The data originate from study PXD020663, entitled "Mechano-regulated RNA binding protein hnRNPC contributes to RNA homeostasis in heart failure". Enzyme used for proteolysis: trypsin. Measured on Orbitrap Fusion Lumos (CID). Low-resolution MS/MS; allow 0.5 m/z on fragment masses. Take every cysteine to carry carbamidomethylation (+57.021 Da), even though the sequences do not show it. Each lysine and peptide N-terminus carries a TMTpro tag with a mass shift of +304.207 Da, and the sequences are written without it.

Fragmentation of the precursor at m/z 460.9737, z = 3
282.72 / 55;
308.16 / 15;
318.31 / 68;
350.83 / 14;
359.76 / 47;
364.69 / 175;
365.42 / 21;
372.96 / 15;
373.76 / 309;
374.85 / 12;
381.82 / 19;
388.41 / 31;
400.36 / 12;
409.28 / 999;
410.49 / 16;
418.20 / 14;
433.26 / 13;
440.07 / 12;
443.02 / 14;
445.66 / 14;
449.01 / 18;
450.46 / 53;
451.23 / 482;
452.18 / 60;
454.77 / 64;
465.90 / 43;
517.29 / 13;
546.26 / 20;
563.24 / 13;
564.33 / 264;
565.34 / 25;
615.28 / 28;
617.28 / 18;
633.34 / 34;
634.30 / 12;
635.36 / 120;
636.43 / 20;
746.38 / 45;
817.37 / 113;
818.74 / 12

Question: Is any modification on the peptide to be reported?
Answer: None.

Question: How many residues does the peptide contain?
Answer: Length: 7 residues.

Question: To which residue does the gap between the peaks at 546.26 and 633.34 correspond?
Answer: The spacing comes out at 87.08. That corresponds to serine (S), residue mass 87.03.

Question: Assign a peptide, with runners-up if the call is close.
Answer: IQSIALK (99%)

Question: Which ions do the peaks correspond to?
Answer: 282.72 -> y2²⁺, 318.31 -> y3²⁺, 364.69 -> b4-H2O²⁺, 373.76 -> b4²⁺, 409.28 -> b5²⁺, 451.23 -> y1, 452.18 -> y1 13C, 465.90 -> b6²⁺, 546.26 -> b2, 564.33 -> y2, 565.34 -> y2 13C, 615.28 -> b3-H2O, 633.34 -> b3, 634.30 -> b3 13C, 635.36 -> y3, 636.43 -> y3 13C, 746.38 -> b4, 817.37 -> b5

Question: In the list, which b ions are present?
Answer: b2, b3, b4, b5 and b6.

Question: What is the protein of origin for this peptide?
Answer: Dystrophin (DMD, P11532), residues 892 to 898.

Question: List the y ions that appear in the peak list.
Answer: y1, y2 and y3.

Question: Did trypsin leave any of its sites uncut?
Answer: There are none.